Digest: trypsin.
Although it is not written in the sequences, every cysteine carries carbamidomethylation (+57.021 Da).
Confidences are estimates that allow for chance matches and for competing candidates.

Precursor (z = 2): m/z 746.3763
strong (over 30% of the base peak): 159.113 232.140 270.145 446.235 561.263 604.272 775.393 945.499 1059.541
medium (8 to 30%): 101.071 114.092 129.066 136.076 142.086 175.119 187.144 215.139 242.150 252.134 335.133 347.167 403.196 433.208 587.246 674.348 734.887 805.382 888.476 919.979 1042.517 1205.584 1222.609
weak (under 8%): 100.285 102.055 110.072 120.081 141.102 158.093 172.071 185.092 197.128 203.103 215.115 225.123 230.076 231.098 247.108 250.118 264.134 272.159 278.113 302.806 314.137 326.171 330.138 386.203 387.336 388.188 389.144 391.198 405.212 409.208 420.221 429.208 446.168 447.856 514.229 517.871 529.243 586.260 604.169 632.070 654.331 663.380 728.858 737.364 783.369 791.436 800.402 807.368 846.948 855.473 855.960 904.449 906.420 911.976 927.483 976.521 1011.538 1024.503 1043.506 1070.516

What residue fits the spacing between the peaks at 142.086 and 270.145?
That is a gap of 128.059, so it matches glutamine (Q) (residue mass 128.059).

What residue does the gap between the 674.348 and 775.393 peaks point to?
The match is threonine (T): gap 101.045, residue mass 101.048.

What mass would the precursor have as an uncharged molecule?
Take the m/z, subtract 1.00728, multiply what remains by 2, and you get 1490.738 Da.

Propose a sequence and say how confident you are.
(fo)-IQYNGLTLDVDGR
Confidence in the match: 90%

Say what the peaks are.
b2 = 270.15, y7 = 775.39, y2 = 232.14, y9 = 945.50, y10 = 1059.54, b5 = 604.27, y5 = 561.26, y4 = 446.24, y6 = 674.35, a1 = 114.09, y11 = 1222.61, b2-H2O = 252.13, y8 = 888.48, imm. Q = 101.07, y10-NH3 = 1042.52, y3 = 347.17, b1 = 142.09, a2 = 242.15, LT internal = 215.14, y11-NH3 = 1205.58, imm. Y = 136.08, b3 = 433.21, YNG internal = 335.13, y1 = 175.12, b5-NH3 = 587.25, LT-CO internal = 187.14, b5-H2O = 586.26, y9-H2O = 927.48, b4-H2O = 529.24, YN internal = 278.11, y2-NH3 = 215.12, NGLT internal = 386.20, GLT internal = 272.16, a3 = 405.21, NG internal = 172.07, parent-H2O^2 = 737.36, y3-NH3 = 330.14, y1-NH3 = 158.09, LT-H2O internal = 197.13, YN-CO internal = 250.12, y4-NH3 = 429.21